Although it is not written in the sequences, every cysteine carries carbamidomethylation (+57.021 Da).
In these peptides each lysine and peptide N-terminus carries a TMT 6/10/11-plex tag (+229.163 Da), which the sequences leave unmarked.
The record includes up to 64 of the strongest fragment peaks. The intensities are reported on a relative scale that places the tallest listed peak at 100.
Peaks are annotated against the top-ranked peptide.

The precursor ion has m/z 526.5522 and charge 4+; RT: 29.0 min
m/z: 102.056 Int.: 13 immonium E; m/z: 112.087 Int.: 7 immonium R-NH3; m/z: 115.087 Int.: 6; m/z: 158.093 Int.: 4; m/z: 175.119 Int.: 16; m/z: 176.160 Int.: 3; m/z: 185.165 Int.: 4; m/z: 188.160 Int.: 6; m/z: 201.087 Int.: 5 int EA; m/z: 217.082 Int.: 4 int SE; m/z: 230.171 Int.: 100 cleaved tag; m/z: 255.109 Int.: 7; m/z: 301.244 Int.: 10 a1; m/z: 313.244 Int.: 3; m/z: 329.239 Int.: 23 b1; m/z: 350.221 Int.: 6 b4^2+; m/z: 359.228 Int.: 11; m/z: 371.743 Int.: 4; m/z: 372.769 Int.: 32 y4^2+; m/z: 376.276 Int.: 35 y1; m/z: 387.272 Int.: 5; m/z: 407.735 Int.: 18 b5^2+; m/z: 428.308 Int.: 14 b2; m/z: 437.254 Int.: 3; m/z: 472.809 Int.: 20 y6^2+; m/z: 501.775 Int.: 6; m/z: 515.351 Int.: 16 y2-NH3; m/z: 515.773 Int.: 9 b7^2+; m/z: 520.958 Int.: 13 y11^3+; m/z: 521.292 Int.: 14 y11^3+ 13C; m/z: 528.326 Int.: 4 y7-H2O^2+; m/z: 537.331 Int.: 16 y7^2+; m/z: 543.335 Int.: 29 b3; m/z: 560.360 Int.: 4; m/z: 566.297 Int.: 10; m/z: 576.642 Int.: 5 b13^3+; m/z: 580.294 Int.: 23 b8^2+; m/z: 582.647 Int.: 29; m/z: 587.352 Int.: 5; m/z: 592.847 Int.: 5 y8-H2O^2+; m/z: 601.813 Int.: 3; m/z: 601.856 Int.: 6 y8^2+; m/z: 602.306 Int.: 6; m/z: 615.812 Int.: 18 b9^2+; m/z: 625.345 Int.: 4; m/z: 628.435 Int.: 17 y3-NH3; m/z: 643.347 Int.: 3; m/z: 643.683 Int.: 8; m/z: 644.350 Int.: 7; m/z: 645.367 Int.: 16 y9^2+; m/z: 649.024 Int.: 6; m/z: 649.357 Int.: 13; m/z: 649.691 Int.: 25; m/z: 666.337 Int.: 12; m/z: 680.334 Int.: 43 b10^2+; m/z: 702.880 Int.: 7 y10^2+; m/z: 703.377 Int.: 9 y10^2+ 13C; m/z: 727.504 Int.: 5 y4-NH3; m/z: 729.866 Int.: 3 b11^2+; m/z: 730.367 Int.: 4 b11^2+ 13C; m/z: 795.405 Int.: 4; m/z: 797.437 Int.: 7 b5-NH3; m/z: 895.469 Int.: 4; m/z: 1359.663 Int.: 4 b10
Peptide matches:
* VVDRDSEEAEVIRK 0.99
PTMs: only the fixed ones; Monoisotopic mass: 2102.1737 Da; Bond coverage: 12 of 13; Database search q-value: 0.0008; Protein match: Poly [ADP-ribose] polymerase 1 (Parp1, P11103); Taxon: Mus musculus

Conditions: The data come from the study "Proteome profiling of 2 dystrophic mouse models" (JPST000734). The analysed material came from Mus musculus. Enzymatic digestion was performed using trypsin. MS2 spectra: HCD, acquired on Q Exactive.